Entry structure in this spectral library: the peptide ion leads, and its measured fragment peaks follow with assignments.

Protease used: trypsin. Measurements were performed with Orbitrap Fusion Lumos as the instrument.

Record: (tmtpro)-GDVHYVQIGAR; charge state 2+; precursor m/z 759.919
226.810	7	?
226.825	51	?
230.170	6	?
243.379	3	?
259.492	2	?
265.906	2	?
272.172	3	?
299.062	7	?
303.178	5	y3
305.214	3	whole tag
357.199	15	?
359.027	3	?
362.237	3	b1
386.235	3	?
399.233	3	y4-NH3
416.260	3	y4
438.730	9	b5^2
451.319	4	?
468.281	3	?
474.271	4	?
476.997	3	?
477.263	22	b2
488.265	8	b6^2
538.292	3	?
544.320	5	y5
552.292	14	b7^2
576.332	11	b3
616.269	3	?
643.390	7	y6
668.366	2	?
685.395	5	a4
713.391	12	b4
745.325	3	?
750.917	8	precursor-H2O^2
790.474	8	?
806.454	10	y7
848.460	3	a5
876.456	5	b5
926.492	3	y8-NH3
943.505	15	y8
948.476	3	?
975.524	4	b6
1042.578	47	y9
1103.579	4	b7
1157.611	6	y10
1167.927	3	?
1214.616	3	?
1233.333	2	?
1286.650	4	?
1289.677	9	?
1340.675	8	?
1346.688	15	?
1357.694	57	?
1358.681	16	?
1359.696	51	?
1361.709	40	?
1363.715	100	?
Conf.: almost certain, 99%

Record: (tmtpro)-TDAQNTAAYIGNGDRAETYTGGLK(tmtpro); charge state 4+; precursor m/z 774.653
136.075	34	imm Y
198.087	12	NT-H2O internal
216.097	10	NT internal
226.822	23	?
230.170	5	?
249.159	7	?
282.706	4	y2^2
296.666	6	?
305.214	5	whole tag
360.696	9	?
388.287	4	?
417.717	23	?
446.228	16	?
450.722	20	?
451.320	97	y1
459.236	100	?
468.241	66	?
494.754	87	?
503.759	28	?
521.289	33	b2
530.272	14	?
539.278	28	?
564.404	20	y2
592.326	33	b3
609.353	6	?
620.810	4	?
621.425	31	y3
678.446	51	y4
692.390	4	a4
700.396	8	y10^2
720.384	68	b4
779.493	20	y5
783.338	5	?
786.421	5	y12^2
834.428	24	b5
843.441	12	y13^2
862.947	9	y14-H2O^2
863.446	11	y14-NH3^2
871.952	78	y14^2
917.458	5	b6-H2O
919.492	5	y15-H2O^2
928.494	32	y15^2
935.474	9	b6
942.553	4	y6
988.505	4	b7-H2O
1010.026	30	y16^2
1026.999	16	b17^2
1045.543	26	y17^2
1069.016	17	b18-NH3^2
1077.542	41	b8
1078.024	18	?
1081.563	15	?
1145.058	5	?
1150.544	4	b19-NH3^2
1159.057	5	b19^2
1159.558	9	b19^2+i
1179.497	6	?
1240.614	8	b9
1266.598	8	b22^2
1293.583	3	?
1582.765	4	?
1585.766	4	?
1587.772	5	?
1588.773	7	?
Conf.: almost certain, 99%